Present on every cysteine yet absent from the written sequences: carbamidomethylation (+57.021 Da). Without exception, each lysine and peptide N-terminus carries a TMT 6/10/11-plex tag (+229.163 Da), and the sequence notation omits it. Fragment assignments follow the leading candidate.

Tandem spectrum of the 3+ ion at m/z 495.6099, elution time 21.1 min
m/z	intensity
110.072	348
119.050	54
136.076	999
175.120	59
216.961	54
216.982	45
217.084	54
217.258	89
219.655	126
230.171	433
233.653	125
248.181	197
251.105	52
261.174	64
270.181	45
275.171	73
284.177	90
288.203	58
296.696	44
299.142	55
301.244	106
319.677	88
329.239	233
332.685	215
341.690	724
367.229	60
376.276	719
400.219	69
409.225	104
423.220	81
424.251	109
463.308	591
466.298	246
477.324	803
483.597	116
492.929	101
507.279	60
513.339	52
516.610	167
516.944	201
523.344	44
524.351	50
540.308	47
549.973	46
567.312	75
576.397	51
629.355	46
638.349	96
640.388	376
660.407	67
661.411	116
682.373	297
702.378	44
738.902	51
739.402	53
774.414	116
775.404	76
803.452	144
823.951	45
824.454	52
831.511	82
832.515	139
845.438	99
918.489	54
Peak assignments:
y1	376.28
y2	477.32
y3	640.39
y4	803.45
b1	329.24
b2	466.30
b2^2+	233.65
b3^2+	284.18
b4	682.37
b4^2+	341.69
b5	845.44
b5^2+	423.22
b3-H2O^2+	275.17
b4-H2O^2+	332.69
a1	301.24
internal-TD	217.08
imm. H	110.07
imm. Y	136.08
tag ion	230.17
Putative peptide: VHTDYYTK
Match probability: 0.99
Share of listed intensity explained: 61%
Bond coverage: 7 of 7
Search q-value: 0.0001
Protein's organism: Rattus norvegicus
Measured neutral mass: 1483.808 Da

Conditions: This sample is of Rattus norvegicus origin. The protein sample was treated with trypsin for digestion. The peptide ions were fragmented by HCD; the mass spectrometer was Q Exactive HF.